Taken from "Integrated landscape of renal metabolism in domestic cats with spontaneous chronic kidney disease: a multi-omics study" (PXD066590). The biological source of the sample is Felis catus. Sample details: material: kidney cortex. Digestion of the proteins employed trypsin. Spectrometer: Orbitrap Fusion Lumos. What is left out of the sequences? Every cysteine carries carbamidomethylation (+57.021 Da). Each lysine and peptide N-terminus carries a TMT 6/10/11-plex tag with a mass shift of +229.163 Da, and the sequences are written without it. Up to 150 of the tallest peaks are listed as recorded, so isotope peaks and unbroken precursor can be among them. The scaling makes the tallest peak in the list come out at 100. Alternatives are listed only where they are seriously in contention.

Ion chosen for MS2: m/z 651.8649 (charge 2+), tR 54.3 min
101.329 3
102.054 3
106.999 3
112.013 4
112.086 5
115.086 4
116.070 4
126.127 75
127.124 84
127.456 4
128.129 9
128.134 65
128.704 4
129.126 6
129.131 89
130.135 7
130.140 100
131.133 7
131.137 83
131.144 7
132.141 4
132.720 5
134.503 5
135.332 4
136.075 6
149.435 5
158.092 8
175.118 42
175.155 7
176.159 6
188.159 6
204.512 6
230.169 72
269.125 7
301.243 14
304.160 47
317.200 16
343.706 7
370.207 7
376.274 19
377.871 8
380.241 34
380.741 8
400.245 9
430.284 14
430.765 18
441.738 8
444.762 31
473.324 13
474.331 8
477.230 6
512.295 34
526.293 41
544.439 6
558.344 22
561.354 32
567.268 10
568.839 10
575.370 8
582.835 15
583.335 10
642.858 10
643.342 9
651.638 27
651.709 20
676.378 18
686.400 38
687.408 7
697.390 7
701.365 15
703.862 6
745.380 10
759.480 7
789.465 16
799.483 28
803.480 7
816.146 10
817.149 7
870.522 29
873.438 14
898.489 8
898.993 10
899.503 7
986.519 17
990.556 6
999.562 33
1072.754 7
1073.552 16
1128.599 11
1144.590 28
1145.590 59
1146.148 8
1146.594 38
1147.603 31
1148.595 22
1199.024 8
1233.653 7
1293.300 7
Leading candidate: SLQQLAEER
Est. probability: 99%
Modifications: only the fixed ones; Molecular formula: C52[13C]4H96N15[15N]O19; Error: +0.8 ppm; Explained intensity: 54%; From protein: Spectrin alpha, non-erythrocytic 1 (SPTAN1, A0ABI8AFI9); Residues whose order the peaks leave open: none
Peak annotations: immonium E = 102.054 | immonium R-NH3 = 112.086 | reporter ion = 126.127 | reporter ion = 127.124 | reporter ion = 128.129 | reporter ion = 128.134 | reporter ion = 129.126 | reporter ion = 129.131 | reporter ion = 130.135 | reporter ion = 130.140 | reporter ion = 131.133 | reporter ion = 131.137 | reporter ion = 131.144 | reporter ion+i = 132.141 | y1-NH3 = 158.092 | y1 = 175.118 | intact tag = 230.169 | y2 = 304.160 | b1 = 317.200 | int(LQQ) = 370.207 | b2 = 430.284 | b3 = 558.344 | parent-H2O²⁺ = 642.858 | parent-NH3²⁺ = 643.342 | b4 = 686.400 | b4+i = 687.408 | y6 = 745.380 | b5 = 799.483 | b6 = 870.522 | y7 = 873.438 | y8 = 986.519 | b7 = 999.562 | b8 = 1128.599